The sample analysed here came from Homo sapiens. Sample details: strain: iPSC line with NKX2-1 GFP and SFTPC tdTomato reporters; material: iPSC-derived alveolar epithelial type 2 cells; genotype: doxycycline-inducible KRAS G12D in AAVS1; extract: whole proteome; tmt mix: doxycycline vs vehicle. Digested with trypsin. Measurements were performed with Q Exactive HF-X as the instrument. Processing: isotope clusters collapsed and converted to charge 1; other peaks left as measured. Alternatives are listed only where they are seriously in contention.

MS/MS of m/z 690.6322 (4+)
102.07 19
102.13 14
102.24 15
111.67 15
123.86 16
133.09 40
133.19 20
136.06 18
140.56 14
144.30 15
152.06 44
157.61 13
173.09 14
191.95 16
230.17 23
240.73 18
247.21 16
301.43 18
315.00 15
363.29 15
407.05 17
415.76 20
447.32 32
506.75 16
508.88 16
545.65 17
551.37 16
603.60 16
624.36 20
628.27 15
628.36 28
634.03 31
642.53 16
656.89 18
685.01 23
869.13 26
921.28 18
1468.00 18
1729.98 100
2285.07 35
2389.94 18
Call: [TMT6plex]-GK[TMT6plex]ADAGK[TMT6plex]EGNNPAENGDAK[TMT6plex], 60%; or something else, 40%
Measured neutral mass: 2758.500 Da
Assigned peaks: {"1729.98": "b11", "447.32": "y2", "230.17": "cleaved tag", "415.76": "b4++"}